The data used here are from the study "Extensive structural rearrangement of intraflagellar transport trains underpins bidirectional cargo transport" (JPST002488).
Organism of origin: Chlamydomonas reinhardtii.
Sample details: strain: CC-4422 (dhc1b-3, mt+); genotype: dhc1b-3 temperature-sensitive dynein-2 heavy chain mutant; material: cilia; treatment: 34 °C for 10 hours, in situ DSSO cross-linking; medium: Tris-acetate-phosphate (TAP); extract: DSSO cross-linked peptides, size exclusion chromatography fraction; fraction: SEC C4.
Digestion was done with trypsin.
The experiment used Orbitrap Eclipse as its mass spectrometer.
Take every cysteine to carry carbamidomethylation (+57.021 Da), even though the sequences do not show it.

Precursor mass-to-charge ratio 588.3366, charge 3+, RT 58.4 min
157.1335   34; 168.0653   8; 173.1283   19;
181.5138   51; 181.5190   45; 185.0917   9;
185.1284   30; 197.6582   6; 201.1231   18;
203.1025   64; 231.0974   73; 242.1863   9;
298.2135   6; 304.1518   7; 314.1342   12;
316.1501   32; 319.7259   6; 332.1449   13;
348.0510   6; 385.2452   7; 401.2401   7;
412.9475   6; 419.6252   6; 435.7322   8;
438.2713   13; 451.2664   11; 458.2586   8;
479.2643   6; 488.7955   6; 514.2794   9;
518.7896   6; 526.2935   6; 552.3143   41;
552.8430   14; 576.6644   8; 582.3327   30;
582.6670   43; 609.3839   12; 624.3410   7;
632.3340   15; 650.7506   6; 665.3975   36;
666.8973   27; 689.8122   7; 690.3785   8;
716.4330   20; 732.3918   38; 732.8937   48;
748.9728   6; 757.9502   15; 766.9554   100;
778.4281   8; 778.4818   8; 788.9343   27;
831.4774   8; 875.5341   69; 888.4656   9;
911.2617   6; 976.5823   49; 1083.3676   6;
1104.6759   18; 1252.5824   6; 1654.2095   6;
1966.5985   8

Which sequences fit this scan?
* TETVDIKTPLLTYIR [secure]

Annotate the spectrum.
451.2664 y(3) | 552.3143 y(4) | 665.3975 y(5) | 778.4818 y(6) | 875.5341 y(7) | 438.2713 y(7)^2 | 976.5823 y(8) | 488.7955 y(8)^2 | 1104.6759 y(9) | 552.8430 y(9)^2 | 609.3839 y(10)^2 | 666.8973 y(11)^2 | 716.4330 y(12)^2 | 766.9554 y(13)^2 | 831.4774 y(14)^2 | 231.0974 b(2) | 332.1449 b(3) | 888.4656 b(8) | 757.9502 y(13)-H2O^2 | 314.1342 b(3)-H2O | 435.7322 b(8)-H2O^2 | 203.1025 a(2) | 304.1518 a(3) | 582.3327 precursor-H2O^3 | 173.1283 internal-TV-CO | 201.1231 internal-TV | 242.1863 internal-IK | 316.1501 internal-TVD | 458.2586 internal-DIKT | 582.6670 precursor-H2O^3 M+1